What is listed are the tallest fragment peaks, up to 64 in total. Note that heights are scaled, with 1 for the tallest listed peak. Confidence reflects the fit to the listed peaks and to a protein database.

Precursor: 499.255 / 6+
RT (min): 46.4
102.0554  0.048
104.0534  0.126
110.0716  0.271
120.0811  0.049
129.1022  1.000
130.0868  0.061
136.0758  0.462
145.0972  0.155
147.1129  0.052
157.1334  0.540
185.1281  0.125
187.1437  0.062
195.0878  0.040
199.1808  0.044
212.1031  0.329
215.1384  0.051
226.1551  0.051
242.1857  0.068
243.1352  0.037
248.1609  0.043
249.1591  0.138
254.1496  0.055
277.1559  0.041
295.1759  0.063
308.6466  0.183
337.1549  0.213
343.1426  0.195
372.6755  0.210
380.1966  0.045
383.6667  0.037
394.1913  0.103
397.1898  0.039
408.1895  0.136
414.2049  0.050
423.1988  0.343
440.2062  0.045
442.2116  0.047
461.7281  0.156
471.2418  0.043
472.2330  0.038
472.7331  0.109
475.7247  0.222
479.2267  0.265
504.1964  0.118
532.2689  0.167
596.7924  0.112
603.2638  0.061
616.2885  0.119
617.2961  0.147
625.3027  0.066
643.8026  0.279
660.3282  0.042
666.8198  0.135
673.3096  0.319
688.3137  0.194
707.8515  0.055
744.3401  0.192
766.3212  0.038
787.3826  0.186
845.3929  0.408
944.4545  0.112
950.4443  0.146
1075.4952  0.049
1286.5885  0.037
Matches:
1. ALNDHHVYLEGTLLKPNMVTAGHAC[+57.0215]TK, very high
Modifications: carbamidomethylation on C25
Elemental formula: C130H208N38O39S2
Calculated monoisotopic mass: 2989.4902 Da
Share of listed intensity explained: 90%
Cleavages seen: 21 of 26
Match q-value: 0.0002
From protein: Fructose-bisphosphate aldolase B (ALDOB, P05062)
Organism: Homo sapiens
Precursor neutral mass: 2989.486 Da
Order not fixed by the main ion series: A1-L2, N3-D4, T12-L14
Assignments:
  147.11 y1+
  248.16 y2+
  408.19 y3+
  479.23 y4+
  616.29 y5+
  308.65 y5++
  673.31 y6+
  337.15 y6++
  744.34 y7+
  372.68 y7++
  845.39 y8+
  423.20 y8++
  944.45 y9+
  472.73 y9++
  1075.50 y10+
  397.19 y11+++
  1286.59 y12+
  643.80 y12++
  707.85 y13++
  472.23 y13+++
  185.13 b2+
  414.20 b4+
  688.31 b6+
  787.38 b7+
  394.19 b7++
  950.44 b8+
  475.72 b8++
  532.27 b9++
  596.79 b10++
  625.30 b11++
  129.10 y1-H2O+
  130.09 y1-NH3+
  666.82 b12-H2O++
  157.13 a2+
  187.14 TL-CO internal
  195.09 GH internal
  212.10 PN internal
  215.14 TL internal
  226.16 KP internal
  242.19 LK internal
  243.14 LE internal
  249.16 YL-CO internal
  277.16 YL internal
  343.14 PNM internal
  442.21 PNMV internal
  504.20 NDHH internal
  102.06 Imm-E
  104.05 Imm-M
  110.07 Imm-H
  136.08 Imm-Y

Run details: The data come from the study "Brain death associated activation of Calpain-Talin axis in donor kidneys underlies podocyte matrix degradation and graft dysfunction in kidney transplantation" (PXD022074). The sample material stems from Homo sapiens. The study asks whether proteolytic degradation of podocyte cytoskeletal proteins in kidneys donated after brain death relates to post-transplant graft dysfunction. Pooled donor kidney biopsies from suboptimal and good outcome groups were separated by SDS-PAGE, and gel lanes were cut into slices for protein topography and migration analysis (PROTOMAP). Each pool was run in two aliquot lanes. Sample conditions: run type: fraction series; material: kidney cortex biopsy, pooled; fraction: gel slice 16. Digested with trypsin. What were the spectra measured on? Q Exactive HF.